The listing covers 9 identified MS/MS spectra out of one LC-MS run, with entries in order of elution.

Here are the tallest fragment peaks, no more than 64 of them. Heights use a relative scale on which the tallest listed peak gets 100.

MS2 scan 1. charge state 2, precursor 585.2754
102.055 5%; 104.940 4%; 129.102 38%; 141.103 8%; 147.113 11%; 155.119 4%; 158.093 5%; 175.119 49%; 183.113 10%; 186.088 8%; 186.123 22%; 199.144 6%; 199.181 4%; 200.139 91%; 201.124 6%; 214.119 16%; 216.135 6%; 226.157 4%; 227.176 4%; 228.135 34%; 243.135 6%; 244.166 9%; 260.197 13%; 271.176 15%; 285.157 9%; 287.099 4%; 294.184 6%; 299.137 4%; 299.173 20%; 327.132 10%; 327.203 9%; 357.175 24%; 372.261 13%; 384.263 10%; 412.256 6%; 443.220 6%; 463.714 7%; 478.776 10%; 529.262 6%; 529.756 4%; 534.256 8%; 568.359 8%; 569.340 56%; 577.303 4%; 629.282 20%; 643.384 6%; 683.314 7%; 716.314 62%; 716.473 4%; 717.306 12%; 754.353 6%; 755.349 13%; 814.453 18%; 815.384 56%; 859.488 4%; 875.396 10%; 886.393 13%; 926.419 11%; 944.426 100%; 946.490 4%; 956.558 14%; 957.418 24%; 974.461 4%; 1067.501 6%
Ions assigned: 175.119 [y1], 683.314 [y6], 754.353 [y7], 214.119 [b2], 285.157 [b3], 158.093 [y1-NH3], 186.123 [a2]
Potential peptides: {"NVAMASSGNYR": 0.90}
Mods: none
Calculated monoisotopic mass: 1168.5295 Da
Explained intensity: 12%
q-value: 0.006
Order not shown by the fragments: N1-V2, S6-Y10

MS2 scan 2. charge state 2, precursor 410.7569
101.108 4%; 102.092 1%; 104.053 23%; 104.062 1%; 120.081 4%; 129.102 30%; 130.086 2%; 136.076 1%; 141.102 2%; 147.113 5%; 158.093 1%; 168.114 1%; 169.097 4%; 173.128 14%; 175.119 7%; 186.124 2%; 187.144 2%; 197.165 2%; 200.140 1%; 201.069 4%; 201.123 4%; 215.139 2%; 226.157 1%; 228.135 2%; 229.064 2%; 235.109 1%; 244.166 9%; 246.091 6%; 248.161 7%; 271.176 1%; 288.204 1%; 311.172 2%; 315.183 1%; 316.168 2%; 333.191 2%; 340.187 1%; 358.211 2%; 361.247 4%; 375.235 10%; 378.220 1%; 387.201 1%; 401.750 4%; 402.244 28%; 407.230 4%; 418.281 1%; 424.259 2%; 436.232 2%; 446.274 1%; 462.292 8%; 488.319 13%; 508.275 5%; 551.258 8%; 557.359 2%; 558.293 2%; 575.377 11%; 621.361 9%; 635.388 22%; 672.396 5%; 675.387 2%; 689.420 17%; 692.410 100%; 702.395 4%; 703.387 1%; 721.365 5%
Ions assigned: 175.119 [y1], 288.204 [y2], 375.235 [y3], 488.319 [y4], 635.388 [y5], 692.410 [y6], 186.124 [b2], 333.191 [b3], 446.274 [b4], 158.093 [y1-NH3], 271.176 [y2-NH3], 358.211 [y3-NH3], 675.387 [y6-NH3], 168.114 [b2-H2O], 169.097 [b2-NH3], 315.183 [b3-H2O], 316.168 [b3-NH3], 101.108 [a1], 418.281 [a4], 401.750 [p-H2O^2], 402.244 [p-NH3^2], 173.128 [int LS-CO], 201.123 [int LS], 120.081 [F immonium]
Potential peptides: {"KGFLSIR": 0.99}
Mods: none
Calculated monoisotopic mass: 819.4967 Da
Explained intensity: 54%
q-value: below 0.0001
Order not shown by the fragments: none

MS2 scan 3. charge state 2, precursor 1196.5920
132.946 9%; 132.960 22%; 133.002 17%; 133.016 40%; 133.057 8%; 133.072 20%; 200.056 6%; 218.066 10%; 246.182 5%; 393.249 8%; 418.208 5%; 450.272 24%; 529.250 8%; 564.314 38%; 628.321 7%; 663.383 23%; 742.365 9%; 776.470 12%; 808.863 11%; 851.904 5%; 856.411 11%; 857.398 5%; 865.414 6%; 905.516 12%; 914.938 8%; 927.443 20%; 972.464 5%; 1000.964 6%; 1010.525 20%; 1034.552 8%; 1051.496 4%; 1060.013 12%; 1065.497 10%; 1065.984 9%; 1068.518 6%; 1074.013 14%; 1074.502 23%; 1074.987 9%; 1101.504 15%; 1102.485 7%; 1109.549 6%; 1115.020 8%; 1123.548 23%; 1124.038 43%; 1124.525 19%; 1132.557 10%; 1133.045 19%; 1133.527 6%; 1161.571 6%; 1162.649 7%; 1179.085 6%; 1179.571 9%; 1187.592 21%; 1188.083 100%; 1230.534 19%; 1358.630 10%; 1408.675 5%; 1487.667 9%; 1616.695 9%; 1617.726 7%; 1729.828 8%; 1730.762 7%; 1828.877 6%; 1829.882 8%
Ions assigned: 246.182 [y2], 393.249 [y3], 450.272 [y4], 564.314 [y5], 663.383 [y6], 776.470 [y7], 905.516 [y8], 1034.552 [y9], 1162.649 [y10], 1010.525 [y17^2], 529.250 [b4], 628.321 [b5], 742.365 [b6], 856.411 [b7], 927.443 [b8], 1101.504 [b9], 1230.534 [b10], 1358.630 [b11], 1487.667 [b12], 1616.695 [b13], 808.863 [b13^2], 1729.828 [b14], 865.414 [b14^2], 1828.877 [b15], 914.938 [b15^2], 1074.013 [b18^2], 1123.548 [b19^2], 1065.497 [b18-NH3^2], 1115.020 [b19-NH3^2], 1187.592 [p-H2O^2], 1188.083 [p-NH3^2], 418.208 [int VNGF], 1829.882 [b15 iso1]
Potential peptides: {"AWDRVNNAC[+71.0371]EKEEIVNGFVK": 0.90}

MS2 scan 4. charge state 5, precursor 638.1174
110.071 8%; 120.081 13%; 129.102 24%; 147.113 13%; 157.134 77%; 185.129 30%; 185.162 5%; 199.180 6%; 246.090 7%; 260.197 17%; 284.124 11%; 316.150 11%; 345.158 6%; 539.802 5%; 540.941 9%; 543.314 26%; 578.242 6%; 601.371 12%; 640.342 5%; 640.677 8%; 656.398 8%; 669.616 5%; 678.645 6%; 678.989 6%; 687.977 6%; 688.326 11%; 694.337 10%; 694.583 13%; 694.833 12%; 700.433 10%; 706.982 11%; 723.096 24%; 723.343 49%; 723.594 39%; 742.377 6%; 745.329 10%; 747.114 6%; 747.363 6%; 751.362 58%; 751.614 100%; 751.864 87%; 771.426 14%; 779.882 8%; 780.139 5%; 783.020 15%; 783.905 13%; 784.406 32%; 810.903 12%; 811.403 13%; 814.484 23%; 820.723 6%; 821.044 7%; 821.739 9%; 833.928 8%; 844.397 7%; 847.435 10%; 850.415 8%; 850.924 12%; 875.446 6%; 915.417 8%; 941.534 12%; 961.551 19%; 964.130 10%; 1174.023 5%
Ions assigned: 147.113 [y1], 260.197 [y2], 543.314 [y5], 656.398 [y6], 771.426 [y7], 941.534 [y9], 539.802 [y10^2], 742.377 [y13^2], 810.903 [y14^2], 540.941 [y14^3], 640.342 [y17^3], 821.739 [y21^3], 185.129 [b2], 844.397 [b22^3], 129.102 [y1-H2O], 157.134 [a2], 284.124 [int PGE], 316.150 [int LDS], 110.071 [H immonium], 120.081 [F immonium], 640.677 [y17^3 iso1], 811.403 [y14^2 iso1]
Potential peptides: {"ALLDSSHHYEDAVKHFEEHGIDIPGEIK": 0.90}
Mods: none
Calculated monoisotopic mass: 3185.5418 Da
Explained intensity: 32%
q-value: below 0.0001
Order not shown by the fragments: A1-L2, L3-H7, H8-D11, A12-K14, F16-E18, G20-I21, P24-E26

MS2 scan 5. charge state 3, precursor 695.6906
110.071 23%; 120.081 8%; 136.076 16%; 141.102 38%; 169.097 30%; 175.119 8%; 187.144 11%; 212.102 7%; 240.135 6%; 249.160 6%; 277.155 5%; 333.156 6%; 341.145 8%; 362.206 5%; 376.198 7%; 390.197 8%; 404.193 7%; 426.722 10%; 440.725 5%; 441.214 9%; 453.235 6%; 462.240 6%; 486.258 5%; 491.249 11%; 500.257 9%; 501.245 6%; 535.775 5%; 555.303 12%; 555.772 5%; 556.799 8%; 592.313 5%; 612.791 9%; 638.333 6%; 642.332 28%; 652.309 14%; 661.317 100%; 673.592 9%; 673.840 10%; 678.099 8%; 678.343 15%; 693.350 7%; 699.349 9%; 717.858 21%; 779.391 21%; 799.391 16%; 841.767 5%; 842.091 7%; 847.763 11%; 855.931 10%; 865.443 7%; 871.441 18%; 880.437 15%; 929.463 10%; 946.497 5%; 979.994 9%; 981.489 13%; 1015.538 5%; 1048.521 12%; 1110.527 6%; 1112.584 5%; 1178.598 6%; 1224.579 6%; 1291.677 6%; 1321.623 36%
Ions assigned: 175.119 [y1], 946.497 [y8], 693.350 [y11^2], 871.441 [y14^2], 929.463 [y8-NH3], 187.144 [a2], 136.076 [Y immonium]
Potential peptides: {"TIEQIDYYIVENEKTAR": 0.90}
Mods: none
Calculated monoisotopic mass: 2084.0426 Da
Explained intensity: 10%
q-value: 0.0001
Order not shown by the fragments: T1-E3, Q4-D6, Y7-I9, V10-A16

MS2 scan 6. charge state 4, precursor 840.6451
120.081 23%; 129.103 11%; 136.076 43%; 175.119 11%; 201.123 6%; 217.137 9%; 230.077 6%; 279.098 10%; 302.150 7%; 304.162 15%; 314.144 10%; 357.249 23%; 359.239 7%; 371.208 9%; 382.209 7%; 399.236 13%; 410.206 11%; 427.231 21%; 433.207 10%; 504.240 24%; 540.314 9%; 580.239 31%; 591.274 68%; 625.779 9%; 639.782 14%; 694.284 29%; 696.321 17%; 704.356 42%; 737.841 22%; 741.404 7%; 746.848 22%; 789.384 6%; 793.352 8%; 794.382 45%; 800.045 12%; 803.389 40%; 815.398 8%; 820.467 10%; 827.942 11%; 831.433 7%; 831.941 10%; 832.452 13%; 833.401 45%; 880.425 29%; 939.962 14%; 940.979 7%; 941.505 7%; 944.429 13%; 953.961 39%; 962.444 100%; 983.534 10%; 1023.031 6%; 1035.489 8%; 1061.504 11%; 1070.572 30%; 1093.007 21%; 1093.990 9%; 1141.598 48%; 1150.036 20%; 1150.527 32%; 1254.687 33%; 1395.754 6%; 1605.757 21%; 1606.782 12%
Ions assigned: 175.119 [y1], 304.162 [y2], 433.207 [y3], 504.240 [y4], 591.274 [y5], 704.356 [y6], 833.401 [y7], 962.444 [y8], 1061.504 [y9], 639.782 [b11^2], 696.321 [b12^2], 746.848 [b13^2], 1605.757 [b14], 803.389 [b14^2], 880.425 [b16^2], 953.961 [b17^2], 1035.489 [b18^2], 1093.007 [b19^2], 1150.036 [b20^2], 800.045 [b21^3], 815.398 [y7-H2O], 944.429 [y8-H2O], 737.841 [b13-H2O^2], 794.382 [b14-H2O^2], 217.137 [a2], 201.123 [int IS], 230.077 [int DN], 279.098 [int YD], 302.150 [int PGF], 580.239 [int PGFYD], 694.284 [int PGFYDN], 120.081 [F immonium], 136.076 [Y immonium]
Potential peptides: {"MISSLHDENNHITIPGFYDNVEELSAEER": 0.99}
Mods: none
Calculated monoisotopic mass: 3358.5412 Da
Explained intensity: 66%
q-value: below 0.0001
Order not shown by the fragments: M1-H11, P15-G16
Further peaks fit a co-eluting peptide: AGANIIASYFAKDAIR, 2+, precursor 840.96. Ions: 314.144 [b4], 359.239 [y3], 427.231 [b5], 540.314 [b6], 820.467 [y7], 983.534 [y8], 1141.598 [y10], 1254.687 [y11]

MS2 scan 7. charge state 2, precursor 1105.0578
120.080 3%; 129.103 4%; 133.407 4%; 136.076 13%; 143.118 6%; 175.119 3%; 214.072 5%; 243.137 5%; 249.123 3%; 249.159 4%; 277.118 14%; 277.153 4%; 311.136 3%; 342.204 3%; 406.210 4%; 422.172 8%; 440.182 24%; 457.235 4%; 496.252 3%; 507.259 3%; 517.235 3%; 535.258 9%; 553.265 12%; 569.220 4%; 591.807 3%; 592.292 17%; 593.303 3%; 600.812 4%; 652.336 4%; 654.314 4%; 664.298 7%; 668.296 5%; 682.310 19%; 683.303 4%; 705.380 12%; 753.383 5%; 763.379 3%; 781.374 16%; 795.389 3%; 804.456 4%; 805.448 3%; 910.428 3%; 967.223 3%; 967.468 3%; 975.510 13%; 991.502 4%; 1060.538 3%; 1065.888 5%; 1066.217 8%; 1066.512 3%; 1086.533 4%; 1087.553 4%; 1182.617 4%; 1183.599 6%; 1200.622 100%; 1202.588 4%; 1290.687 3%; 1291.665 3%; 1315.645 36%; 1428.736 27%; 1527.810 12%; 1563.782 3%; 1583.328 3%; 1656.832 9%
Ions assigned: 592.292 [y6], 705.380 [y7], 804.456 [y8], 975.510 [y10], 1200.622 [y12], 600.812 [y12^2], 1315.645 [y13], 1428.736 [y14], 1527.810 [y15], 1656.832 [y16], 277.118 [b2], 440.182 [b3], 553.265 [b4], 682.310 [b5], 781.374 [b6], 129.103 [y1-H2O], 1086.533 [y11-NH3], 1182.617 [y12-H2O], 1183.599 [y12-NH3], 591.807 [y12-H2O^2], 422.172 [b3-H2O], 535.258 [b4-H2O], 664.298 [b5-H2O], 249.123 [a2], 654.314 [a5], 753.383 [a6], 249.159 [int YI-CO], 277.153 [int YI], 342.204 [int IEV], 496.252 [int PQGNV], 120.080 [F immonium], 136.076 [Y immonium]
Potential peptides: {"EFYIEVLDPQGNVLGEGTTK": 0.99}
Mods: none
Calculated monoisotopic mass: 2208.0950 Da
Explained intensity: 77%
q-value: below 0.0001
Order not shown by the fragments: E1-F2, P9-Q10, G11-N12, G15-K20

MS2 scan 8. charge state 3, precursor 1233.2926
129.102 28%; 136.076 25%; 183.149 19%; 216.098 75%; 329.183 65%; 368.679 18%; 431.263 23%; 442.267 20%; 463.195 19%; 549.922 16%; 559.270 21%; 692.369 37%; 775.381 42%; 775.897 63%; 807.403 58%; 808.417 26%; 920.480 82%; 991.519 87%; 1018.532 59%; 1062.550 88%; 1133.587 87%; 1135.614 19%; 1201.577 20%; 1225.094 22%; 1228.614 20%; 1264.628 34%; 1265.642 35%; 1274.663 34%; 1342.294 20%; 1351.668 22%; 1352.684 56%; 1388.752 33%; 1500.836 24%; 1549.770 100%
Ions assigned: 431.263 [y4], 692.369 [y6], 807.403 [y7], 920.480 [y8], 991.519 [y9], 1062.550 [y10], 1133.587 [y11], 1264.628 [y12], 1351.668 [y13], 1549.770 [y15], 775.381 [y15^2], 216.098 [b2], 329.183 [b3], 442.267 [b4], 1274.663 [b11], 1500.836 [b13], 129.102 [y1-H2O], 463.195 [int QNGY], 136.076 [Y immonium], 1265.642 [y12 iso1]
Potential peptides: {"SQILEQNGYKIILDAYNANPTSMAAALDNFNGIK": 0.90}
Mods: none
Calculated monoisotopic mass: 3696.8458 Da
Explained intensity: 70%
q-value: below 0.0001
Order not shown by the fragments: S1-Q2, E5-I11, D14-N19, P20-T21, N29-F30, N31-K34

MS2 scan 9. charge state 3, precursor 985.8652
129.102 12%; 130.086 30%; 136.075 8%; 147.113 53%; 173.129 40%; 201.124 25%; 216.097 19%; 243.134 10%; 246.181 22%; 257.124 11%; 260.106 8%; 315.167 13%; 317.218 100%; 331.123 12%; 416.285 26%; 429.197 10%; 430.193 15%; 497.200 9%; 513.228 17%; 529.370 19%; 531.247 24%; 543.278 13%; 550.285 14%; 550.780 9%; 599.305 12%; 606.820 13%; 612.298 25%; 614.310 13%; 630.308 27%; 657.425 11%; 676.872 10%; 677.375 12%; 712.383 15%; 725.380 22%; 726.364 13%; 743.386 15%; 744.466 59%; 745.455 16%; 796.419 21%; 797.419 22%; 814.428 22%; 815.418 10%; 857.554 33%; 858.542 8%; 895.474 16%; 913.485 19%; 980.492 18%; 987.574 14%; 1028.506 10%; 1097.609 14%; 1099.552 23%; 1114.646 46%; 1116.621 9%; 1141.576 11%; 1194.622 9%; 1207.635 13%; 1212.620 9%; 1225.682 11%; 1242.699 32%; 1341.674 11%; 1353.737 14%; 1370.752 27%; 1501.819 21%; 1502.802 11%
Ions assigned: 147.113 [y1], 246.181 [y2], 317.218 [y3], 416.285 [y4], 529.370 [y5], 657.425 [y6], 744.466 [y7], 857.554 [y8], 1114.646 [y10], 1242.699 [y11], 1370.752 [y12], 1501.819 [y13], 201.124 [b2], 315.167 [b3], 531.247 [b5], 630.308 [b6], 743.386 [b7], 814.428 [b8], 913.485 [b9], 1028.506 [b10], 1099.552 [b11], 1341.674 [b13], 129.102 [y1-H2O], 130.086 [y1-NH3], 1097.609 [y10-NH3], 1225.682 [y11-NH3], 1353.737 [y12-NH3], 676.872 [y12-H2O^2], 677.375 [y12-NH3^2], 513.228 [b5-H2O], 612.298 [b6-H2O], 725.380 [b7-H2O], 726.364 [b7-NH3], 796.419 [b8-H2O], 797.419 [b8-NH3], 895.474 [b9-H2O], 1194.622 [b12-H2O], 173.129 [a2], 216.097 [int NT], 243.134 [int LE], 257.124 [int QQ], 260.106 [int MQ], 331.123 [int NTD], 429.197 [int DALE], 430.193 [int VNTD]
Potential peptides: {"TVNTDVLAVDALELMQQQEISQLVAVK": 0.99}
Mods: none
Calculated monoisotopic mass: 2954.5634 Da
Explained intensity: 82%
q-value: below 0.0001
Order not shown by the fragments: T1-V2, T4-D5, L12-E13, Q18-E19

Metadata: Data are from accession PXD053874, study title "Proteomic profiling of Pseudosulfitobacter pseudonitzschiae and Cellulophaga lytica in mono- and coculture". The study's record names Cellulophaga lytica and Pseudosulfitobacter pseudonitzschiae. Experimental condition: material: cells from agar colonies; medium: RMAR agar (1.2% agar). Protease: trypsin. Fragmentation by HCD; spectra measured on Orbitrap Exploris 480.